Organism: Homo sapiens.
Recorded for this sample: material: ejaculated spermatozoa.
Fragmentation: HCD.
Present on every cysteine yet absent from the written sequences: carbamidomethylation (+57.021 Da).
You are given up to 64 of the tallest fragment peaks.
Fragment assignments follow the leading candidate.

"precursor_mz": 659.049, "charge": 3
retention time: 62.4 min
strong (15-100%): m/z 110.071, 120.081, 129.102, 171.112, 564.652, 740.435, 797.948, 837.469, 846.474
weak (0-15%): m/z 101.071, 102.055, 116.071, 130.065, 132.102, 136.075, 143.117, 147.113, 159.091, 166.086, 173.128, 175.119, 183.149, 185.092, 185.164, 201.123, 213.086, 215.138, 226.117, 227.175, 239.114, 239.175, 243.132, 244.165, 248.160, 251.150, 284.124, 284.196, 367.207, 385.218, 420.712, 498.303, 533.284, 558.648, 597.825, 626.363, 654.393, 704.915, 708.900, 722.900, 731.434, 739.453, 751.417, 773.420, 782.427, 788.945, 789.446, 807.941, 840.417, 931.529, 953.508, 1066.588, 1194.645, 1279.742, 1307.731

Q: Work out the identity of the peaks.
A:
  147.113 y1 +K
  248.160 y2 +T
  385.218 y3 +H
  498.303 y4 +I
  626.363 y5 +Q
  654.393 y11^2+
  704.915 y12^2+ +T
  740.435 y13^2+ +A
  797.948 y14^2+ +D
  846.474 y15^2+ +P
  564.652 y15^3+
  931.529 y17^2+ +GI
  171.112 b2 +IG
  284.196 b3 +I
  129.102 y1-H2O
  116.071 y2-NH3^2+
  367.207 y3-H2O
  731.434 y13-H2O^2+
  788.945 y14-H2O^2+
  837.469 y15-H2O^2+
  143.117 a2
  185.092 int(PD-CO)
  213.086 int(PD)
  215.138 int(LE-CO)
  227.175 int(IL)
  239.114 int(HT)
  243.132 int(LE)
  251.150 int(IH)
  284.124 int(PDA)
  101.071 imm(Q)
  102.055 imm(E)
  110.071 imm(H)
  789.446 y14-H2O^2+ isotope

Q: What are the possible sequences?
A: IGIPDATGRLEILQIHTK
ID confidence: very high
Alternative assignments: none close